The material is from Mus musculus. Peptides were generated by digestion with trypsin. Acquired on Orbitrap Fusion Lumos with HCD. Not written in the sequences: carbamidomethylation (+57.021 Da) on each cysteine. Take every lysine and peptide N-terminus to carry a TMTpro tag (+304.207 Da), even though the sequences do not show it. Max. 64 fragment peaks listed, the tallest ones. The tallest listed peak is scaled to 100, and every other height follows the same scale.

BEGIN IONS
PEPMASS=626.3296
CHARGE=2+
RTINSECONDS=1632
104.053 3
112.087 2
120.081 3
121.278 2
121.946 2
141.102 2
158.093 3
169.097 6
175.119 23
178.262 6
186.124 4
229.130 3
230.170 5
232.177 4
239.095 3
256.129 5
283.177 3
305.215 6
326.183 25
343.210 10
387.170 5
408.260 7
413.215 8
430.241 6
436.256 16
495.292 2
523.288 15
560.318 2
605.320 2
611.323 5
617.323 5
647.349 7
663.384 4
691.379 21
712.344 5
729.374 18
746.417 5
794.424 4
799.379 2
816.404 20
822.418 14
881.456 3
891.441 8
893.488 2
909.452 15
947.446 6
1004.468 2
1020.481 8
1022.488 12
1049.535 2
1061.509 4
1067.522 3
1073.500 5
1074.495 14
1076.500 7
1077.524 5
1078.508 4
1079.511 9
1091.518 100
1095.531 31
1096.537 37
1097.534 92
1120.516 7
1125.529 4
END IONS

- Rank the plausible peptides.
  * MSPAMSPAR | very high, 99%

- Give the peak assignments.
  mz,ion
104.053,M immonium
112.087,R-NH3 immonium
158.093,y1-NH3
175.119,y1
229.130,y2-NH3
256.129,SPA internal
305.215,intact tag
326.183,y3-NH3
343.210,y3
387.170,SPAM internal
408.260,a1
413.215,y4-NH3
430.241,y4
436.256,b1
495.292,a2
523.288,b2
617.323,p-H2O^2
663.384,a4
691.379,b4
712.344,y7-NH3
729.374,y7
794.424,a5
799.379,y8-NH3
816.404,y8
822.418,b5
881.456,a6
891.441,b6-H2O
909.452,b6

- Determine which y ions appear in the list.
  y1, y3, y4, y7 and y8.

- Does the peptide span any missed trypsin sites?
  Zero missed sites.

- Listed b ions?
  b1, b2, b4, b5 and b6.

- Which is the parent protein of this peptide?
  Titin (Ttn, A2ASS6), residues 1419 to 1427.